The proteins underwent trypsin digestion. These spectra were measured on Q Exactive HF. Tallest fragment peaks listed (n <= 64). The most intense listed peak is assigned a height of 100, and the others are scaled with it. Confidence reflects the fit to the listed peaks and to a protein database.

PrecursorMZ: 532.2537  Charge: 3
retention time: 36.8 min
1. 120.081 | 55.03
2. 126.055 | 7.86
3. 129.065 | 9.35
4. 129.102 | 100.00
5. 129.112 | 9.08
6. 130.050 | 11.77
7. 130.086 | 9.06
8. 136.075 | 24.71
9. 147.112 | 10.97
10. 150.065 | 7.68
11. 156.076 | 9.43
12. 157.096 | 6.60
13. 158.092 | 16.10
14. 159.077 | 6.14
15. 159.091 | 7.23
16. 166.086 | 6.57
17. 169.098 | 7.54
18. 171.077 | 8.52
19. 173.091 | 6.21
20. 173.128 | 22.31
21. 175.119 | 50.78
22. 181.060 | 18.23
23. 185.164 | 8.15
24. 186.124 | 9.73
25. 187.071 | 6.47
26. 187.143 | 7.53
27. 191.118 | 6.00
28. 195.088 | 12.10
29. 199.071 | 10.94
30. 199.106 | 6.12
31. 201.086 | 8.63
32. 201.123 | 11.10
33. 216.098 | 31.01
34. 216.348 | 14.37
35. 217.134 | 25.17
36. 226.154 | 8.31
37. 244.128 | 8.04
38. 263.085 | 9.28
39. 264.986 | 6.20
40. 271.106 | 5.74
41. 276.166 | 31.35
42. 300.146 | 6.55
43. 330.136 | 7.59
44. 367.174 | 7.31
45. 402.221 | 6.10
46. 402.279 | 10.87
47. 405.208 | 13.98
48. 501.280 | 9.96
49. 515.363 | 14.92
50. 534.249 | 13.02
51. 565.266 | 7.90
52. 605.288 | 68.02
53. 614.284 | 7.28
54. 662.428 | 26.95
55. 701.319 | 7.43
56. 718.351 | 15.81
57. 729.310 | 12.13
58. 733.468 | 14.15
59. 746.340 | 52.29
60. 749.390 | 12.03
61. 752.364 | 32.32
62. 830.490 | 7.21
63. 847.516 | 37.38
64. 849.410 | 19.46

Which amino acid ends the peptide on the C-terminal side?
The residue is arginine (R).

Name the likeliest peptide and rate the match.
TGRSETNPFAEETR (prob. 0.99)

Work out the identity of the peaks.
175.119 = y1, 276.166 = y2, 405.208 = y3, 534.249 = y4, 605.288 = y5, 752.364 = y6, 849.410 = y7, 159.077 = b2, 158.092 = b3^2, 746.340 = b7, 614.284 = b6-18, 729.310 = b7-17, 718.351 = a7, 120.081 = imm(F), 129.112 = imm(R)

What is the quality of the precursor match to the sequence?
The error is +0.6 ppm relative to the theoretical m/z of 532.2534.

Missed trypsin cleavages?
Total missed: 1 (after R3).

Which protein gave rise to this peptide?
GYF domain-containing protein (Aud_001282, A0A8E0UWL7, Aspergillus udagawae), residues 419 to 432; it is shared, with other genes numbering 6.